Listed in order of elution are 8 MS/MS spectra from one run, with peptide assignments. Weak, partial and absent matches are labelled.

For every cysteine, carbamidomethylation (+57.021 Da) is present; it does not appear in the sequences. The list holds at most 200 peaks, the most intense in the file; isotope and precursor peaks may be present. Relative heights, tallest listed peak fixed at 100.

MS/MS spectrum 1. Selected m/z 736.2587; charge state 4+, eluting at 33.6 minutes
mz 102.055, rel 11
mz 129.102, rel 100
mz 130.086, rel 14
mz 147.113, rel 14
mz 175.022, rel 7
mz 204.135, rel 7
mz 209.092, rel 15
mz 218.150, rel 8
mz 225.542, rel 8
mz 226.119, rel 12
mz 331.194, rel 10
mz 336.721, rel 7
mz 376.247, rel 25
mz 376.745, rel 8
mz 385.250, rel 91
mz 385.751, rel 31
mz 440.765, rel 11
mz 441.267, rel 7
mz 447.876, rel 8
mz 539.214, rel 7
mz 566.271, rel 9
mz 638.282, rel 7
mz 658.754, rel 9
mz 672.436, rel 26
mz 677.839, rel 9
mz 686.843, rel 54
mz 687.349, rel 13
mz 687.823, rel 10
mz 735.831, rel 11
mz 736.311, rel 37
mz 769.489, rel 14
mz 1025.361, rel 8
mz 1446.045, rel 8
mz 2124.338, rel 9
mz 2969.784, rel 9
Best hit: unassigned
Precursor neutral mass: 2941.006 Da

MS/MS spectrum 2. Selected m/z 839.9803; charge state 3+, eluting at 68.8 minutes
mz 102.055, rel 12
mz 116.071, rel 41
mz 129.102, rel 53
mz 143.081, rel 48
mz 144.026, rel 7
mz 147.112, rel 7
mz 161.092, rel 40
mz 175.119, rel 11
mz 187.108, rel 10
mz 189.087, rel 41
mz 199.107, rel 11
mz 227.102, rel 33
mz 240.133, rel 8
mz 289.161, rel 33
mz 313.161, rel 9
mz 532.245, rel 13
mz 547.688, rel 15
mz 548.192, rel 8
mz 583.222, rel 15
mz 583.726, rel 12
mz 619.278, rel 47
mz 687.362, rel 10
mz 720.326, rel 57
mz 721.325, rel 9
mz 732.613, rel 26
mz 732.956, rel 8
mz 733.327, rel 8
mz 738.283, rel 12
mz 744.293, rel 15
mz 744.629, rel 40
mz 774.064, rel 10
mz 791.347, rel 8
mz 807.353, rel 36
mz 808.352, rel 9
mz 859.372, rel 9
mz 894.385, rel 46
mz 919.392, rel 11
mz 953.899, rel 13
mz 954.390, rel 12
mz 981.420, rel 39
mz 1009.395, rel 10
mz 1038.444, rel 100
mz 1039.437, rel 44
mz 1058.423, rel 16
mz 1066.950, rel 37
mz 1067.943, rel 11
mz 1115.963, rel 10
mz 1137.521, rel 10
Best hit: unknown
Precursor neutral mass: 2516.919 Da

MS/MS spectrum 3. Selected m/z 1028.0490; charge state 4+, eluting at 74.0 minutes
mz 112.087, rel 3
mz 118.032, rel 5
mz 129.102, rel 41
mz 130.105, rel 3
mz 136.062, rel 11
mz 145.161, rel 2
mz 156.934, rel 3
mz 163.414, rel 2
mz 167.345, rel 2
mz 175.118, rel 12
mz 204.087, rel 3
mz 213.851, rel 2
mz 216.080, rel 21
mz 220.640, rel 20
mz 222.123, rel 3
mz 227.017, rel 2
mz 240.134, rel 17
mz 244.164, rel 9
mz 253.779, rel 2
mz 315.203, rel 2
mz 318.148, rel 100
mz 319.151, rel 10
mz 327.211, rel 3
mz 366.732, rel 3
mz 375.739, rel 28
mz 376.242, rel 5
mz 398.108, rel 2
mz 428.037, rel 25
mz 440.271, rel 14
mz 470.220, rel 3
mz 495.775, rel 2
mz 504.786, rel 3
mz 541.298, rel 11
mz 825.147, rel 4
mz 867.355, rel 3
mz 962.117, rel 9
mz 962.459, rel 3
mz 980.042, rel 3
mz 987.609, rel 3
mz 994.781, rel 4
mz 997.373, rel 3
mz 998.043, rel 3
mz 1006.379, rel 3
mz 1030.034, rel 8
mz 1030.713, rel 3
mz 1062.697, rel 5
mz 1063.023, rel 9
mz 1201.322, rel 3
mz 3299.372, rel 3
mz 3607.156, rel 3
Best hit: no reliable match
Precursor neutral mass: 4108.167 Da

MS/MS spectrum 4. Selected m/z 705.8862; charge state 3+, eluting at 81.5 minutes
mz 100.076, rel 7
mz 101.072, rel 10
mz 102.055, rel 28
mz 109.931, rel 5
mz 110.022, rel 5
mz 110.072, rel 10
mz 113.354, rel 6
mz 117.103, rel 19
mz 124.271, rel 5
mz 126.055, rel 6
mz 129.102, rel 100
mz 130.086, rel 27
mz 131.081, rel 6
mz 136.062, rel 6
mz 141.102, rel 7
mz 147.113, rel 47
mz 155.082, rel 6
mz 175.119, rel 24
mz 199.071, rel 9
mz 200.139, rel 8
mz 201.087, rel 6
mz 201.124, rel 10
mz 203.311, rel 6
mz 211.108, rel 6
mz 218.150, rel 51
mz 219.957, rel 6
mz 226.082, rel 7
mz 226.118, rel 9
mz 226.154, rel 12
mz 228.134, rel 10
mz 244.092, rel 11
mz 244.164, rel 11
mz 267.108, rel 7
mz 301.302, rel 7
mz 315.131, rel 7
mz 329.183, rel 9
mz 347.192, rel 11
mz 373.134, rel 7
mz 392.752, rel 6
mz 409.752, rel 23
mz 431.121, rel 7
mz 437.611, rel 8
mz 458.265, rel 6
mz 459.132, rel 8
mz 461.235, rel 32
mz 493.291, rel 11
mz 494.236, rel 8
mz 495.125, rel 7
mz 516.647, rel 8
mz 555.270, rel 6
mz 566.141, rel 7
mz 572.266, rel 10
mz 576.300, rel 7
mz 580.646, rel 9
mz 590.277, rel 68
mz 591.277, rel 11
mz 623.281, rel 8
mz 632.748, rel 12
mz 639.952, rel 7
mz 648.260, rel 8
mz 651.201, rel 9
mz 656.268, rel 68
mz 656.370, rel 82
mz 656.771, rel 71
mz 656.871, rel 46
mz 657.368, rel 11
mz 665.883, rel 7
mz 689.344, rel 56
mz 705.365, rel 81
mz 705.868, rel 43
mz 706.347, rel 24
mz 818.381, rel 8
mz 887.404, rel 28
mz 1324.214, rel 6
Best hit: no reliable match
Precursor neutral mass: 2114.637 Da

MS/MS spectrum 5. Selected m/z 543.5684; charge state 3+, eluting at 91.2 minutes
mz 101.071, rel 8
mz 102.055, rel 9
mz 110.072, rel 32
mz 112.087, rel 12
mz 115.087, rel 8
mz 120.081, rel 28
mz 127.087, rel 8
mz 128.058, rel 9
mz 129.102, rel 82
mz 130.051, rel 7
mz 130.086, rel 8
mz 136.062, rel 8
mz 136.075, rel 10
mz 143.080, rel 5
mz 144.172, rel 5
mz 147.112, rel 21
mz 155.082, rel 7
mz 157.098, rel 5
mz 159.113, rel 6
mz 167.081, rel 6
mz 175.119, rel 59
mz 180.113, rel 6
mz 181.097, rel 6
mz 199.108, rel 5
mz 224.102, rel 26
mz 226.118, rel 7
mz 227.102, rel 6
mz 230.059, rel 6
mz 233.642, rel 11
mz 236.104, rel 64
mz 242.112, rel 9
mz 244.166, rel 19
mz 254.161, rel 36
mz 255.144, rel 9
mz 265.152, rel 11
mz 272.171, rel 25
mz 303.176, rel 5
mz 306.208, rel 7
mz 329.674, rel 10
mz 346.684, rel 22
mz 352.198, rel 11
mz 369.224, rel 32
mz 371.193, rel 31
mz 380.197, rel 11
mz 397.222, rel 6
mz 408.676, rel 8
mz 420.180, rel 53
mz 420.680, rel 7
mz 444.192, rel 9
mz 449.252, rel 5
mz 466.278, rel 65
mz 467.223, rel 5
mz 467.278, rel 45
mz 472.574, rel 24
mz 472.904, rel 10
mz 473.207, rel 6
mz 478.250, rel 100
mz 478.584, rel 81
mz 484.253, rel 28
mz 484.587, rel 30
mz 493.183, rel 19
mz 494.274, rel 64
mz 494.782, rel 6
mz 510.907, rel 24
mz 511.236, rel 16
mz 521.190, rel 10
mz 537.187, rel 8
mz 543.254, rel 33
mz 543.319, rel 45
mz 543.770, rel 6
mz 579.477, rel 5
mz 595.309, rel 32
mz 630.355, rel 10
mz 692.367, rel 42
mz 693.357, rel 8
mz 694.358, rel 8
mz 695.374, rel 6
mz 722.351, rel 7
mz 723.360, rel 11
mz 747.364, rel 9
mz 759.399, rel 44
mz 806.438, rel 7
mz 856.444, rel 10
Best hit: unidentified
Precursor neutral mass: 1627.683 Da

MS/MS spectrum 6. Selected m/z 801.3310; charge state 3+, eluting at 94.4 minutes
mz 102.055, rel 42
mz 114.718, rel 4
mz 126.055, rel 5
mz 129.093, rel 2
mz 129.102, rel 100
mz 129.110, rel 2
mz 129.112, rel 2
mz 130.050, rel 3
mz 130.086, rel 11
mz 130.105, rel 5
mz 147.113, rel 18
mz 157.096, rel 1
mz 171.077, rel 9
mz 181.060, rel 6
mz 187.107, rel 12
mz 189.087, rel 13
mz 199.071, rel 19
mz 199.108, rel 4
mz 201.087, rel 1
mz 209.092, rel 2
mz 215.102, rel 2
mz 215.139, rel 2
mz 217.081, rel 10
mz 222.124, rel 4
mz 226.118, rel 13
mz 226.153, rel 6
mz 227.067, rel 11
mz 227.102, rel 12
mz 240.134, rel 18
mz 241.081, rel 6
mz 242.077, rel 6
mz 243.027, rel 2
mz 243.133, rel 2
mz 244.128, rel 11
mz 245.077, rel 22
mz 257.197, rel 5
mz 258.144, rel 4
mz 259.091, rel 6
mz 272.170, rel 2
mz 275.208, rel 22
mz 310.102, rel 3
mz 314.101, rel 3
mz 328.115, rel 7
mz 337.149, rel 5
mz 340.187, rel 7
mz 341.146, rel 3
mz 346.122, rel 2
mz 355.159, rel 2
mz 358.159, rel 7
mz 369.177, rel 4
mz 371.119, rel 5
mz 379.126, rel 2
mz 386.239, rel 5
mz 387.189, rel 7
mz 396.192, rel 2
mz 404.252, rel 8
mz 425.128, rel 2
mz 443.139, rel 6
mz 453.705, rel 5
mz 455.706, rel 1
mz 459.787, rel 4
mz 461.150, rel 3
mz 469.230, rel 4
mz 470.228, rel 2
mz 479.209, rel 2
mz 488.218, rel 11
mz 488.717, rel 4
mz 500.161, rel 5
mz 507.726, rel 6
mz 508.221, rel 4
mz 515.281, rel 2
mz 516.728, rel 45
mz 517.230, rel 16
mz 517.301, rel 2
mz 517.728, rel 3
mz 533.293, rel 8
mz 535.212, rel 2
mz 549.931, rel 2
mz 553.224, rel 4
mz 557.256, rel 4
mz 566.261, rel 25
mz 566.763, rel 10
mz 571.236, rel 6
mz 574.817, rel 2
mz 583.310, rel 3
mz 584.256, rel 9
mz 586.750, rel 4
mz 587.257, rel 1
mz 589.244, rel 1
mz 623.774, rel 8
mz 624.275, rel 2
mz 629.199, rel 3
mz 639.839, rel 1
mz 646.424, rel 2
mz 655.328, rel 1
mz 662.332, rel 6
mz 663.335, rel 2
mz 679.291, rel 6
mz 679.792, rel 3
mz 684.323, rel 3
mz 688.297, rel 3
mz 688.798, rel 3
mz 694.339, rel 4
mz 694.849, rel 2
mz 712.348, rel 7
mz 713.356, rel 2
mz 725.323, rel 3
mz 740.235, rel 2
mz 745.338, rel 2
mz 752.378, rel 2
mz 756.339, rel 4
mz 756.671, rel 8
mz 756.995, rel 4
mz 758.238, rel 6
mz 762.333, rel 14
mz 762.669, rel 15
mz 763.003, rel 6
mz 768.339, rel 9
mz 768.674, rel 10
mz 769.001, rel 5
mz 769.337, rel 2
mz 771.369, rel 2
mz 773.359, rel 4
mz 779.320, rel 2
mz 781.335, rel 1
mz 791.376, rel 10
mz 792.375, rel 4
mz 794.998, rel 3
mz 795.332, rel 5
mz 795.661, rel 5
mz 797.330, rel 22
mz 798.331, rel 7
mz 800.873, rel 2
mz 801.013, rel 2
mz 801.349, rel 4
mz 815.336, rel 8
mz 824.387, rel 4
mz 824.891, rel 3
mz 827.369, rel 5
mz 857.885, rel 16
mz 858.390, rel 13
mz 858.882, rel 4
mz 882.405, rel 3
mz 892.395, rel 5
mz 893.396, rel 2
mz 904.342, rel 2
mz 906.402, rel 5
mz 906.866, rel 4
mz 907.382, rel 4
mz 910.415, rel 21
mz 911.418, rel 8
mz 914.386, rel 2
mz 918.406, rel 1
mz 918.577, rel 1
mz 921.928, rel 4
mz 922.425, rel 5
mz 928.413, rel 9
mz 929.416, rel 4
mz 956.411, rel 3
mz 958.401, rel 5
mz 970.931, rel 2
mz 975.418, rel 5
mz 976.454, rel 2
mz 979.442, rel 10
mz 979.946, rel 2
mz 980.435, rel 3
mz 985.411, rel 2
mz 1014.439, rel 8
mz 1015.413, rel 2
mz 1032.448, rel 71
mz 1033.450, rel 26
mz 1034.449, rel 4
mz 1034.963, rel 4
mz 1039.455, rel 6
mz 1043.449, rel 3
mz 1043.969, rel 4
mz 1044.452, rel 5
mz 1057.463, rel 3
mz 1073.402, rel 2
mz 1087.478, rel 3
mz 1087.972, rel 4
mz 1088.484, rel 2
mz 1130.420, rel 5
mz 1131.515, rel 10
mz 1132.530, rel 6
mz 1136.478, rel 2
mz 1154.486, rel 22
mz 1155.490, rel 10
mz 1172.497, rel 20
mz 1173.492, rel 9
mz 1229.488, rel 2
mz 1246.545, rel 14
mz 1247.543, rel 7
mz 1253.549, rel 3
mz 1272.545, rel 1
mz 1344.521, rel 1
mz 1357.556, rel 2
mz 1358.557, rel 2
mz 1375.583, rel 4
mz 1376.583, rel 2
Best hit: unidentified
Precursor neutral mass: 2400.971 Da

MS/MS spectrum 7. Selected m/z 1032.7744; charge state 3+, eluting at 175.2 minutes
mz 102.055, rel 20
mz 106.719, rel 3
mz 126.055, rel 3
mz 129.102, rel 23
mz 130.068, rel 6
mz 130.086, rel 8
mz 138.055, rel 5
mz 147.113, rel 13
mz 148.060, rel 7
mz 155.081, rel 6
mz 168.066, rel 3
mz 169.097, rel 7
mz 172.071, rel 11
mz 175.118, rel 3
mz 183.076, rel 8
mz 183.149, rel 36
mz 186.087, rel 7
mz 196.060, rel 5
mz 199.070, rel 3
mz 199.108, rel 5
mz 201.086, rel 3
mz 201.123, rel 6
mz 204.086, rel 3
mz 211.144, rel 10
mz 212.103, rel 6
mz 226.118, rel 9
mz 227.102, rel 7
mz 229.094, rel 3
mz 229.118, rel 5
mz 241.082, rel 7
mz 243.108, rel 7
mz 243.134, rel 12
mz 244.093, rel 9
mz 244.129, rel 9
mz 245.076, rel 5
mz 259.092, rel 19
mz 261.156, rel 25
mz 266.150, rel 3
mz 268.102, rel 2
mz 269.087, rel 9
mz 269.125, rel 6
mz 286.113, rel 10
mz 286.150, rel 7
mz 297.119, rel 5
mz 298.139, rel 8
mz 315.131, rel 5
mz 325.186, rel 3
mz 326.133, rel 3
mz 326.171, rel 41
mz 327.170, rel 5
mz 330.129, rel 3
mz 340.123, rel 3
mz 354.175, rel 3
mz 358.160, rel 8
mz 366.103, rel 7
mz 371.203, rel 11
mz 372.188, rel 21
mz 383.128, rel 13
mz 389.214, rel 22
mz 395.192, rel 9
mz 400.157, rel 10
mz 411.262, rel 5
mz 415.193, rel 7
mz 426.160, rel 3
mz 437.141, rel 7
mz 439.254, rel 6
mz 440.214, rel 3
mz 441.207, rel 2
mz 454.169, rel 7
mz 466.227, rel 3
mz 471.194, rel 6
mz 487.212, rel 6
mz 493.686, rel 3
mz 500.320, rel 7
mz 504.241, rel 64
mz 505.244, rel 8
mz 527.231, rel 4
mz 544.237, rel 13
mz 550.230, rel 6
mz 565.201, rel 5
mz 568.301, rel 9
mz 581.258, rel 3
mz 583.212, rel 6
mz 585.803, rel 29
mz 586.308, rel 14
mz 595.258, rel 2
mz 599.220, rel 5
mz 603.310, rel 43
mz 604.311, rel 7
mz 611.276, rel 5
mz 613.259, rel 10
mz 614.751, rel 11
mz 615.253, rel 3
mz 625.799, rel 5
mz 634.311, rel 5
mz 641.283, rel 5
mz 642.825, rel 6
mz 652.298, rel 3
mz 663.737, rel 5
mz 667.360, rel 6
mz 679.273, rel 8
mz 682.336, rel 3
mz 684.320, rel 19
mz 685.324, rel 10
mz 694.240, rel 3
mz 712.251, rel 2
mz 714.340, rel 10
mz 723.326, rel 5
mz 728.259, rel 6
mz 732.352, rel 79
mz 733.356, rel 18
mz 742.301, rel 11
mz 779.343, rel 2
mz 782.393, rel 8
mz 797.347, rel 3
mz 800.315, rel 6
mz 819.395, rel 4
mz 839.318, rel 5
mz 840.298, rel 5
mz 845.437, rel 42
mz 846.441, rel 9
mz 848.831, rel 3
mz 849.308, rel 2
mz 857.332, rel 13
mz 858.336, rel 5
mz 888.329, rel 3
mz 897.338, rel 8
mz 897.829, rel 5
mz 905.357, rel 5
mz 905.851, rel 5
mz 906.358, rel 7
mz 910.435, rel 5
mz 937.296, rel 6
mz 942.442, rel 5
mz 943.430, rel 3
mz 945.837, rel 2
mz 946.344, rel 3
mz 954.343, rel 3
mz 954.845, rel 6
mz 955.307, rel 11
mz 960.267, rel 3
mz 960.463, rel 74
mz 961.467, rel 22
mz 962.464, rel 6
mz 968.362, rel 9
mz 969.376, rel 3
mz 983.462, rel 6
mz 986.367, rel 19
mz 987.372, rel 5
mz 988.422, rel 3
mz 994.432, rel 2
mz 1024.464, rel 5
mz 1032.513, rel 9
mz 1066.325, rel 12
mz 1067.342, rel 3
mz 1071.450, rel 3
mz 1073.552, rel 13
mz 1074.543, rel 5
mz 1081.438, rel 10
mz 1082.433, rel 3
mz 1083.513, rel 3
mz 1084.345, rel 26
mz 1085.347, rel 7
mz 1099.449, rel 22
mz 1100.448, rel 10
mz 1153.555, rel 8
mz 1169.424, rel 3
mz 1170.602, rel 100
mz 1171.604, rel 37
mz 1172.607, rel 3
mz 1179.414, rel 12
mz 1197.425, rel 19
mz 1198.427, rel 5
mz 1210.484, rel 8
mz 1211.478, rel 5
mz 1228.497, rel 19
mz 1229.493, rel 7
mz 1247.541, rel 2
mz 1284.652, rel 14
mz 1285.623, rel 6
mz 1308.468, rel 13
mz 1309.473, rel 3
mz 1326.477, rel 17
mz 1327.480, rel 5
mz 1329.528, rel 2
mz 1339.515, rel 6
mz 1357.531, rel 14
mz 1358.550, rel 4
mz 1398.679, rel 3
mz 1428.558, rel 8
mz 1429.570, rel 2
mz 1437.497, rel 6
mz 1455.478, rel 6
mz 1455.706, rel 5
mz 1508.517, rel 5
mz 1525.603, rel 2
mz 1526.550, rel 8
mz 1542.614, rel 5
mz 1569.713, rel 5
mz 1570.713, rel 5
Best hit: unassigned
Precursor neutral mass: 3095.301 Da

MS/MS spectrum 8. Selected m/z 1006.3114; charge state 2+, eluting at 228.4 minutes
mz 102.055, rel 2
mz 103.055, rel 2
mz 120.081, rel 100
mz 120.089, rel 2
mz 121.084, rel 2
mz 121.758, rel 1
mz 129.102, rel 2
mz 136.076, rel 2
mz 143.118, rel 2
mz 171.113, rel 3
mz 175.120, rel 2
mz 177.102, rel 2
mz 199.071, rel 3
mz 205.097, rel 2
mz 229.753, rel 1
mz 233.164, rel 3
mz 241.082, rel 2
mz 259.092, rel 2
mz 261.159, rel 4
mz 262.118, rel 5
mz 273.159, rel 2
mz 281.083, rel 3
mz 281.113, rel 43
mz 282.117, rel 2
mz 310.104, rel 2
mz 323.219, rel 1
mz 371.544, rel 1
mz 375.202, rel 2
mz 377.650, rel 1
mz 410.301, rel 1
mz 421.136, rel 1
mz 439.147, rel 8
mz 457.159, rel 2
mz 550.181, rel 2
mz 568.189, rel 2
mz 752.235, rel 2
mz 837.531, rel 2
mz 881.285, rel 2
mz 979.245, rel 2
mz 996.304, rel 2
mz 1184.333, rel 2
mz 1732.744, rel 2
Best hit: no confident match
Precursor neutral mass: 2010.608 Da

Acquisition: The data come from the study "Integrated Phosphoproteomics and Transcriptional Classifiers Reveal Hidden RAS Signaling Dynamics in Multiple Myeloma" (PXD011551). Material from Homo sapiens was analysed. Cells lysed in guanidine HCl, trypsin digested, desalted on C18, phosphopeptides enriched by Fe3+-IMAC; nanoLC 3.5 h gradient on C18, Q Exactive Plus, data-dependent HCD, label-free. Sample details: health: multiple myeloma; strain: AMO-1; extract: phosphopeptide enrichment (Fe3+-IMAC). Proteins were digested with trypsin. Acquisition: HCD on Q Exactive Plus.